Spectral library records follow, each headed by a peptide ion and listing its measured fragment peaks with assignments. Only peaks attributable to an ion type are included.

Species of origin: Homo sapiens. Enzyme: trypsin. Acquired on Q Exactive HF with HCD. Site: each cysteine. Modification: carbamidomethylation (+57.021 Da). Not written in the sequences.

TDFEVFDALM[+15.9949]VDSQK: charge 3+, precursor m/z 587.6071
120.081 100% immonium F
129.102 26% y1-H2O
130.086 12% y1-NH3
147.113 21% y1
189.087 13% a2
201.123 15% internal-EV-CO
216.097 5% internal-SQ
217.082 22% b2
229.118 19% internal-EV
235.107 9% internal-DF-CO
249.123 14% internal-FE-CO
258.144 6% y2-NH3
263.102 14% internal-DF
277.118 24% internal-FE
300.155 4% internal-DAL
330.170 7% y6-CH4SO²⁺
334.139 6% internal-FDA
362.171 7% y6²⁺
362.204 16% y3
364.150 11% b3
376.185 8% internal-FEV
392.144 7% internal-DFE
475.181 5% b4-H2O
477.230 19% y4
491.214 7% internal-DFEV
493.192 15% b4
576.298 27% y5
592.261 11% b5
659.334 22% y6-CH4SO
723.333 30% y6
772.420 6% y7-CH4SO
836.420 8% y7
854.354 6% b7
925.392 5% b8
958.480 7% y9-CH4SO
1022.481 6% y9
Conf.: 99%

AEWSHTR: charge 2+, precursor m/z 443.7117
158.093 11% y1-NH3
159.092 92% immonium W
173.092 83% a2
175.119 61% y1
201.087 26% b2
225.098 10% internal-SH
250.633 9% y4²⁺
276.167 16% y2
335.159 42% y5-NH3²⁺
343.672 21% y5²⁺
399.186 26% y6-H2O²⁺
408.190 12% y6²⁺
413.225 24% y3
500.257 90% y4
669.315 9% y5-NH3
686.336 100% y5
Conf.: 99%

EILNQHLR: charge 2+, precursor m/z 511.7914
158.092 11% y1-NH3
175.119 100% y1
215.139 31% a2
225.123 66% b2-H2O
243.133 32% b2
288.202 19% y2
425.262 17% y3
553.320 32% y4
780.445 54% y6
Conf.: 98%

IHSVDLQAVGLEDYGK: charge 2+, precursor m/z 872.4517
129.102 19% y1-H2O
136.076 21% immonium Y
147.112 14% y1
186.124 6% y2-H2O
187.108 6% y2-NH3
204.134 25% y2
223.156 23% a2
225.099 11% internal-HS
251.150 100% b2
320.171 13% b3-H2O
338.183 21% b3
367.197 27% y3
419.240 6% b4-H2O
439.197 6% internal-HSVD
482.225 10% y4
552.279 14% b5
611.268 9% y5
665.363 8% b6
781.372 42% y7
793.425 6% b7
806.904 7% y15-H2O²⁺
807.405 9% y15-H2O²⁺ M+1
815.904 14% y15²⁺
816.404 15% y15²⁺ M+1
863.443 9% parent-H2O²⁺
864.459 11% b8
880.441 15% y8
951.476 17% y9
963.530 7% b9
1020.548 5% b10
1062.516 7% y10-NH3
1079.542 10% y10
1192.628 11% y11
1307.646 15% y12
1406.723 11% y13
1475.744 5% y14-H2O
1476.733 6% y14-NH3
1493.751 32% y14
Conf.: 99%